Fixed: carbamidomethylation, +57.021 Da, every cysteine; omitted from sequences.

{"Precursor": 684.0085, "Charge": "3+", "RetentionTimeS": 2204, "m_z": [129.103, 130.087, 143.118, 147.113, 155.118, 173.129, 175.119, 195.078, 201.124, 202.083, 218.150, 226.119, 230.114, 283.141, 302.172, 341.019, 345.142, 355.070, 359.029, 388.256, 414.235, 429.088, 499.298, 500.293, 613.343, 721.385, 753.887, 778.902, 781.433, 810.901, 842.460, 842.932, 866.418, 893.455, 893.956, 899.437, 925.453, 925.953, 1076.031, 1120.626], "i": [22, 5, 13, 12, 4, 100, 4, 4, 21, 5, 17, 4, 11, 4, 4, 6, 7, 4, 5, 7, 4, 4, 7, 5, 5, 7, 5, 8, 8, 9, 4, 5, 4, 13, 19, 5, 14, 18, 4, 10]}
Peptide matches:
* TVTQDEGIRPSTTM[+15.9949]EGLAK: 0.90
Formula: C84H144N24O33S | Calculated monoisotopic mass: 2049.0048 Da | Cleavages seen: 6 of 18 | From protein: 3-ketoacyl-CoA thiolase, peroxisomal (ACAA1, P09110) | Protein positions: 241-259 | Measured neutral mass: 2049.004 Da | Order not fixed by the main ion series: T1-V2, D5-E15, G16-L17
What each peak is: 129.103 = y1-H2O, 130.087 = y1-NH3, 147.113 = y1, 173.129 = a2, 201.124 = b2, 218.150 = y2, 230.114 = int. TQ, 302.172 = b3, 345.142 = int. TQD, 388.256 = y4, 778.902 = y15-CH4SO^2, 810.901 = y15^2, 893.455 = y17-CH4SO^2, 893.956 = y17-CH4SO^2 13C, 925.453 = y17^2, 925.953 = y17^2 13C

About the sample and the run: Taxon: Homo sapiens. Experimental condition: clinical group: histologically normal; time: fetal; material: liver; extract: basic reversed-phase peptide fractionation; method: basic reversed-phase fractionation, LTQ Orbitrap Elite; fraction: 19. Frag. method: HCD.